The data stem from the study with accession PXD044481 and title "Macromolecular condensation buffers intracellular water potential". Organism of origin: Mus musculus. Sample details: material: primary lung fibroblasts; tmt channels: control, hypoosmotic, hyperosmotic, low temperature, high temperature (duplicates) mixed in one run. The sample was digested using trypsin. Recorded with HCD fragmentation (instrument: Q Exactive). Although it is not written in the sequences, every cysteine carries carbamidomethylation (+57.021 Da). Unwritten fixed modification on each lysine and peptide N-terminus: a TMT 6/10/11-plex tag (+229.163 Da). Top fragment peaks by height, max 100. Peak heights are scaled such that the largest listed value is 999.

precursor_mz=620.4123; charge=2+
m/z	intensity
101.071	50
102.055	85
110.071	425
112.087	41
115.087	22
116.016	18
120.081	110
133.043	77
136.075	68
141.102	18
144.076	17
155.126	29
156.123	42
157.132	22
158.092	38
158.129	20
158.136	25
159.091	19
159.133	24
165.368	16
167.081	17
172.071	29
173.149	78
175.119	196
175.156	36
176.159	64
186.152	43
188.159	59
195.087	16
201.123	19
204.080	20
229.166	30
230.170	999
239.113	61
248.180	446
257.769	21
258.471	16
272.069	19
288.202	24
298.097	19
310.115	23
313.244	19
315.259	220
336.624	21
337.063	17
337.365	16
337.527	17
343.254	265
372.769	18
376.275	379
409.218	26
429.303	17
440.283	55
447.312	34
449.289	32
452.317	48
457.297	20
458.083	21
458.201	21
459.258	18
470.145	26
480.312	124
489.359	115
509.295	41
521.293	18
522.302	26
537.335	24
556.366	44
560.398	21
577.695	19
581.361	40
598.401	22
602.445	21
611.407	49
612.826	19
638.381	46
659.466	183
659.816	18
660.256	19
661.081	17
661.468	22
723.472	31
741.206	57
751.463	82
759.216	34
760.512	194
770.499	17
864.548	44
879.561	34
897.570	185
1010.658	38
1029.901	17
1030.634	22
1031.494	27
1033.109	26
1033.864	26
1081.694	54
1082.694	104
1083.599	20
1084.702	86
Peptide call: IHTGLLK
Probability correct: 99%
Other contenders: n/a
PTMs: only the fixed ones | Molecular formula: C52[13C]8H104N12[15N]2O13 | Monoisotopic mass: 1238.8116 Da | Error: -1.3 ppm | Explained intensity: 54% | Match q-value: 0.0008 | Precursor neutral mass: 1238.810 Da | Order taken from the database: none
Peak identities: tag ion 230.17 | immonium H 110.07 | y1 376.28 | b1 343.25 | a1 315.26 | y5 760.51 | y6 897.57 | y4 659.47 | b2 480.31 | y2 489.36 | b5 751.46 | y6-H2O++ 440.28 | p-H2O++ 611.41 | a2 452.32 | b4 638.38 | b6 864.55 | b3 581.36 | y6-H2O 879.56 | y6++ 449.29 | a5 723.47 | internal HTGL 409.22 | y3 602.45